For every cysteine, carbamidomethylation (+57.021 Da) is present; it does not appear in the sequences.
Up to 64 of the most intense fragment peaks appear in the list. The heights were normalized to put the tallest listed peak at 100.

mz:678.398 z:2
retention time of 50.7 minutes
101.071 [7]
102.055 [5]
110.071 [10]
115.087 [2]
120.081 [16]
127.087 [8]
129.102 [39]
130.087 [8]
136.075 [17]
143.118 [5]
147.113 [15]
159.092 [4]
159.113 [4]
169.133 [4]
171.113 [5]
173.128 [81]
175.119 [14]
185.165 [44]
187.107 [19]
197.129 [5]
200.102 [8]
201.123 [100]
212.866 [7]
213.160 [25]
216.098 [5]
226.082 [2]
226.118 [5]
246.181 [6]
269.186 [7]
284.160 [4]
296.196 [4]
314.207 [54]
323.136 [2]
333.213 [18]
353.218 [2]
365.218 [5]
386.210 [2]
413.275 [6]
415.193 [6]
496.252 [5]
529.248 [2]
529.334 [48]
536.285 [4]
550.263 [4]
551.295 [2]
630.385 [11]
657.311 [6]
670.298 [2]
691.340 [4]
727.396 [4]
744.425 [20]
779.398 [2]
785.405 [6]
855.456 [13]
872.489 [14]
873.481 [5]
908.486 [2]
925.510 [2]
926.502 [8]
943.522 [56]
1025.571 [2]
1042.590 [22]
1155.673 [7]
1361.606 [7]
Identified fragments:
147.113 y1 +K
246.181 y2 +V
333.213 y3 +S
529.334 y5 +PV
630.385 y6 +T
744.425 y7 +N
872.489 y8 +Q
943.522 y9 +A
1042.590 y10 +V
1155.673 y11 +L
201.123 b2 +SI
314.207 b3 +L
413.275 b4 +V
129.102 y1-H2O
130.087 y1-NH3
727.396 y7-NH3
855.456 y8-NH3
925.510 y9-H2O
926.502 y9-NH3
1025.571 y10-NH3
296.196 b3-H2O
173.128 a2
143.118 int. VA-CO
159.113 int. VS-CO
169.133 int. PV-CO
171.113 int. VA
185.165 int. LV-CO
187.107 int. VS
197.129 int. PV
200.102 int. AQ
213.160 int. LV
216.098 int. NT
284.160 int. PVS
415.193 int. AQNT
101.071 Q immonium
Ranking:
1. SILVAQNTPVSVK, 0.99
Molecular formula: C60H106N16O19; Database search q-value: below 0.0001; Organism: Dreissena polymorpha; Observed mass: 1354.781 Da

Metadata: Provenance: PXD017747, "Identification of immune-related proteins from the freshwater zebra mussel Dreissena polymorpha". The specimen is from Dreissena polymorpha. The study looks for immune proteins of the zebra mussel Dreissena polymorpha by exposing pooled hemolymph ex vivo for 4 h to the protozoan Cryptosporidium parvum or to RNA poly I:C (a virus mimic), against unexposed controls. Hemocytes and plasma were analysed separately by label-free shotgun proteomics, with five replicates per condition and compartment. Digest: trypsin. Which instrument? Q Exactive HF.